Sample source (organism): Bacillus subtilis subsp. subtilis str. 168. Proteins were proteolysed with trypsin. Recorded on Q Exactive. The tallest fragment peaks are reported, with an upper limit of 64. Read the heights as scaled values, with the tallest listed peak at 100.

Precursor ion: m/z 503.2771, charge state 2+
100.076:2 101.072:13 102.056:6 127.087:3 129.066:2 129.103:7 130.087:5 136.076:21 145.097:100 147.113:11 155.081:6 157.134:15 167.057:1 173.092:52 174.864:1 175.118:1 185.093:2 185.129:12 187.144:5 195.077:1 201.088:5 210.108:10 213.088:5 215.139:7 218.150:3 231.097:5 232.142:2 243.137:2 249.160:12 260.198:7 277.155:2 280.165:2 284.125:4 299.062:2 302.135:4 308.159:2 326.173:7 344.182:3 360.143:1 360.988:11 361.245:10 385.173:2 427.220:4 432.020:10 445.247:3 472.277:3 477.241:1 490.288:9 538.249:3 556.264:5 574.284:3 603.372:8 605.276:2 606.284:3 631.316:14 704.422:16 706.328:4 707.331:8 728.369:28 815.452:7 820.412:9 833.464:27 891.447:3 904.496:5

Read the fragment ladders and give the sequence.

The precursor ion (m/z 503.2771, charge 2+) has a neutral mass of 1004.540 Da.

Beginning at water plus a proton (19.018), read the y ions from the C-terminus:
y1 147.113: +128.095 = K
y2 260.198: +113.085 = L/I
y3 361.245: +101.047 = T
y4 490.288: +129.043 = E
y5 603.372: +113.084 = L/I
y6 704.422: +101.050 = T
y7 833.464: +129.042 = E
y8 904.496: +71.032 = A
Last y ion to whole peptide (MH+): 101.05 = T

b ions, from the N-terminus, starting at a proton (1.007):
b2 173.092: +172.085 = maybe A + T; order not shown
b3 302.135: +129.043 = E

Peptide matched to the spectrum: TAETIETIK, computed mass 1004.539 Da. Note that the steps do not separate L from I.

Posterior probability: 99%
Explained peaks: 145.097 is a2, 173.092 is b2, 833.464 is y7, 704.422 is y6, 147.113 is y1, 361.245 is y3, 490.288 is y4, 603.372 is y5, 129.103 is y1-H2O, 815.452 is y7-H2O, 260.198 is y2, 326.173 is int ETI-H2O, 215.139 is int TI, 155.081 is b2-H2O, 102.056 is Imm-E, 213.088 is int ET-H2O, 904.496 is y8, 231.097 is int ET, 187.144 is int TI-CO, 201.088 is int AE, 130.087 is y1-NH3, 302.135 is b3, 284.125 is b3-H2O, 344.182 is int ETI, 472.277 is y4-H2O, 385.173 is b4-H2O, 243.137 is int IE